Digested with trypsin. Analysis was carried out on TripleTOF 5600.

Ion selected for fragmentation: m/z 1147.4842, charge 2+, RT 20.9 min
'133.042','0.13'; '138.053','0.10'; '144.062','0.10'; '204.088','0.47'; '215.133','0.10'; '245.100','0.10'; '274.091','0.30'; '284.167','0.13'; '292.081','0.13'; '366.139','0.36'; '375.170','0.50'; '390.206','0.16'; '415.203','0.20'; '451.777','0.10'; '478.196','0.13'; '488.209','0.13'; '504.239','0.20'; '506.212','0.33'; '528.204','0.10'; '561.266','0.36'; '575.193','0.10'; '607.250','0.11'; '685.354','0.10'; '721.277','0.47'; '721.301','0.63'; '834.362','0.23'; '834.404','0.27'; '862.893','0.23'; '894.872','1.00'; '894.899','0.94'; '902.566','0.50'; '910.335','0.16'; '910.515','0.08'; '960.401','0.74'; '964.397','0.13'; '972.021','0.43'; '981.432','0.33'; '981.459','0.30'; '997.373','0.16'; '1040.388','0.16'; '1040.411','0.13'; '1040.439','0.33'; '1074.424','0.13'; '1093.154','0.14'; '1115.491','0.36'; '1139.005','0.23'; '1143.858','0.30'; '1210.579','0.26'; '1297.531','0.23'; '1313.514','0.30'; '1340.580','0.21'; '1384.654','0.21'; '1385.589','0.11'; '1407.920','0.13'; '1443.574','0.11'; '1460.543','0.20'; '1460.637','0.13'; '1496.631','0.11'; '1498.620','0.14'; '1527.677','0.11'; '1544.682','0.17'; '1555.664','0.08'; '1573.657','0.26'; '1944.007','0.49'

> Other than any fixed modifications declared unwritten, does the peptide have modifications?
Yes. To report: carbamidomethylation on C3, oxidation on M6, carbamidomethylation on C7 and carbamidomethylation on C14.

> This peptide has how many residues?
19 amino acid residues.

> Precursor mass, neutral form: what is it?
Evaluating 2 × (m/z − 1.00728) gives 2292.954 Da.

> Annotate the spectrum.
y3 +NEK (390.206), y4 +N (504.239), y5 +G (561.266), y6 +C[+57.0215] (721.301), y7 +L (834.362), y8 +F (981.459), y10 +TQ (1210.579), y13 +C[+57.0215]SS (1544.682), y15(2+) +PM[+15.9949] (894.872), y16(2+) +M (960.401), y17(2+) +C[+57.0215] (1040.411), b3 +TLC[+57.0215] (375.170), b4 +M (506.212), b7 +PM[+15.9949]C[+57.0215] (910.335), b8 +S (997.373), b11 +STQ (1313.514), b12 +F (1460.543), b13 +L (1573.657), b4-18 (488.209), b12-17 (1443.574), b13-18 (1555.664)

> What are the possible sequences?
TLC[+57.0215]MPM[+15.9949]C[+57.0215]SSTQFLC[+57.0215]GNNEK
Confidence: 0.99

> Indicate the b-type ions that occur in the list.
b3, b4, b7, b8, b11, b12 and b13.

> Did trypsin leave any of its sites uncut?
No, none.

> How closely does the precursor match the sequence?
Error +10.1 ppm vs. calculated m/z 1147.4726.

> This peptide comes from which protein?
Low-density lipoprotein receptor-related protein 2 (Lrp2, P98158, Rattus norvegicus), residues 3508 to 3526; the same sequence is also encoded elsewhere (other genes: 1).